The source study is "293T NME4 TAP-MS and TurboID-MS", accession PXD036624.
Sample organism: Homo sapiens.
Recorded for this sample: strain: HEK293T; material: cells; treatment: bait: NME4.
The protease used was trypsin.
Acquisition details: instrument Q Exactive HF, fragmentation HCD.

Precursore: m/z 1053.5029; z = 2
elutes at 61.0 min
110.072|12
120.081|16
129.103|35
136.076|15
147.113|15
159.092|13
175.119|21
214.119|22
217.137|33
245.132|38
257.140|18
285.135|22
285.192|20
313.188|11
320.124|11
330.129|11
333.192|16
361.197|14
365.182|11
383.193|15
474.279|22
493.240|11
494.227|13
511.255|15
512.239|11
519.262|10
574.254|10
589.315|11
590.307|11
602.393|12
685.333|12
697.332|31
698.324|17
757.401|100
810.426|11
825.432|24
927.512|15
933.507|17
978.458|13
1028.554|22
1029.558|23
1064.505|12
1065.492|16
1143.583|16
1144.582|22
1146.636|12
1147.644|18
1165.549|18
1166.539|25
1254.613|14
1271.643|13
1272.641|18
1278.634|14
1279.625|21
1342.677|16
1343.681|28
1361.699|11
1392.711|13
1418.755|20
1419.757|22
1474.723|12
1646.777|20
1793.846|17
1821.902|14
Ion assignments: y1 +R = 175.119; y2 +W = 361.197; y3 +I = 474.279; y4 +D = 589.315; y6 +PA = 757.401; y8 +GI = 927.512; y9 +T = 1028.554; y10 +D = 1143.583; y11 +Q[+0.9840] = 1272.641; y12 +A = 1343.681; y13 +M = 1474.723; y15 +GD = 1646.777; y16 +F = 1793.846; b3 +GVG = 214.119; b4 +V = 313.188; y11-H2O = 1254.613; a2 = 129.103; a4 = 285.192; int. FGD = 320.124; imm F = 120.081; imm W = 159.092; y9 M+1 = 1029.558; y10 M+1 = 1144.582
Best match: GVGVFGDMAQ[+0.9840]DTGIPADIWR
How sure: 0.65
Measured neutral mass: 2104.991 Da